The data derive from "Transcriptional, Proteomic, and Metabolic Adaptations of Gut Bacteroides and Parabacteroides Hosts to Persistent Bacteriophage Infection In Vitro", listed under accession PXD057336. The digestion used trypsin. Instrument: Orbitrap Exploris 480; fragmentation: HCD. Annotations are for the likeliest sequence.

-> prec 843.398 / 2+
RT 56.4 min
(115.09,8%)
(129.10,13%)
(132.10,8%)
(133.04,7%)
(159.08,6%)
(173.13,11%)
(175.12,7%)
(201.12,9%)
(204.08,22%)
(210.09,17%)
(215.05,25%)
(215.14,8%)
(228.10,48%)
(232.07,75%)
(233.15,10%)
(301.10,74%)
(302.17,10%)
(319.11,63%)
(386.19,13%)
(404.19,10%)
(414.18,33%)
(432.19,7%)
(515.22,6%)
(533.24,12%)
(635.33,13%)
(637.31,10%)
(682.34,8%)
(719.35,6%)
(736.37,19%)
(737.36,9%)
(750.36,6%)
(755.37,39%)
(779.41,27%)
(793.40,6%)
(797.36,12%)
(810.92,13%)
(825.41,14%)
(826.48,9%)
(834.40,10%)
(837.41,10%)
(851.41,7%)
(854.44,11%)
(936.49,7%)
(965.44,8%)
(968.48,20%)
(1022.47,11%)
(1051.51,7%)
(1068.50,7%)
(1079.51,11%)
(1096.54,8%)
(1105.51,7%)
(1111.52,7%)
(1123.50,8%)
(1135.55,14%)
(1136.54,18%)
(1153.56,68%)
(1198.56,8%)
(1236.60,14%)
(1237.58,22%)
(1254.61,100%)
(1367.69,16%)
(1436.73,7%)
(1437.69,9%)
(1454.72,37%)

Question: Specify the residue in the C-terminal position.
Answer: Leucine or isoleucine, i.e. L/I.

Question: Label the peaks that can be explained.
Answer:
y1	132.10
C(cam) immonium	133.04
int(TG)	159.08
int(SI-28)	173.13
int(SI)	201.12
a2	204.08
y2-18	215.14
b2	232.07
y2	233.15
b3-18	301.10
int(SIT)	302.17
b3	319.11
a4	404.19
b4-18	414.18
b4	432.19
b5-18	515.22
b5	533.24
y14-17^2+	719.35
y7-18	737.36
y7	755.37
y8-17	837.41
y8	854.44
y9	968.48
y10-17	1079.51
y10	1096.54
y11-18	1135.55
y11-17	1136.54
y11	1153.56
y12-18	1236.60
y12-17	1237.58
y12	1254.61
y13	1367.69
y14-17	1437.69
y14	1454.72

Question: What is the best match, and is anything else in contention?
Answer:
  AC(+57.02)SITGQNVHVDNGTI [0.99]